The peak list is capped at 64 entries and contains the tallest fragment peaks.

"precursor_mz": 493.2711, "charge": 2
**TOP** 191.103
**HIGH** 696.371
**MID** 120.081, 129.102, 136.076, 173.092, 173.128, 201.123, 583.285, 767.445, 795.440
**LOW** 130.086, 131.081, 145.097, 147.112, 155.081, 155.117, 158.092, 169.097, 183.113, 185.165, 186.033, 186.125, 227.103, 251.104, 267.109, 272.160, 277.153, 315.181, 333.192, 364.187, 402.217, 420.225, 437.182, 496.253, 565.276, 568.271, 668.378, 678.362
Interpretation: KGFSYLVTA 99%
Molecular formula: C47H72N10O13; Theoretical neutral mass: 984.5280 Da; Precursor mass error: -0.4 ppm; Explained intensity: 80%; Organism: Mus musculus; Order taken from the database: K1-G2, T8-A9
Peak identities: 120.081 is imm F, 136.076 is imm Y, 169.097 is b2-NH3+, 173.092 is y2-H2O+, 173.128 is internal-VT-CO, 183.113 is internal-VT-H2O, 186.125 is b2+, 191.103 is y2+, 201.123 is internal-VT, 251.104 is internal-SY, 272.160 is y3-H2O+, 277.153 is internal-YL, 315.181 is b3-H2O+, 333.192 is b3+, 364.187 is internal-SYL, 402.217 is b4-H2O+, 420.225 is b4+, 565.276 is b5-H2O+, 583.285 is b5+, 668.378 is a6+, 678.362 is b6-H2O+, 696.371 is b6+, 767.445 is a7+, 795.440 is b7+

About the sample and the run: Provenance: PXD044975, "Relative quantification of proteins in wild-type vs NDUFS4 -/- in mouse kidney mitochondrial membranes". This sample is of Mus musculus origin. The digestion used trypsin. Recorded with HCD fragmentation (instrument: Q Exactive HF).